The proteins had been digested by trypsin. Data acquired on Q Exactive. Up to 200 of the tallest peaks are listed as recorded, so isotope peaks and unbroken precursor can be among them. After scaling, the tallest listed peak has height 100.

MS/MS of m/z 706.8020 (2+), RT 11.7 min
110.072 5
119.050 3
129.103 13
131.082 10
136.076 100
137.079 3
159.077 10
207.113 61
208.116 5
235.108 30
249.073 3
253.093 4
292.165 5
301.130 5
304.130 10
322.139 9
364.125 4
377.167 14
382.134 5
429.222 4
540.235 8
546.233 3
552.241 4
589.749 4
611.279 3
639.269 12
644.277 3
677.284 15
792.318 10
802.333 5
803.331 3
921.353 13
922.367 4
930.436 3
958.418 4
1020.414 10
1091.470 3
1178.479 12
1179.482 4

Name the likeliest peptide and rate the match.
YASAVEDHYKDD
Confidence: almost certain

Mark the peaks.
136.076 → Y immonium
207.113 → a2
235.108 → b2
677.284 → y5
377.167 → y3
921.353 → y7
1178.479 → y10
159.077 → int. AS
304.130 → b3-H2O
131.082 → int. AS-CO
792.318 → y6
1020.414 → y8
322.139 → b3
540.235 → y4
110.072 → H immonium
301.130 → int. HY
382.134 → int. EDH
292.165 → int. YK
208.116 → a2 M+1
1179.482 → y10 M+1
364.125 → int. EDH-H2O
429.222 → int. HYK
589.749 → y10^2
253.093 → int. DH
546.233 → y9^2
137.079 → Y immonium M+1
1091.470 → y9
249.073 → y2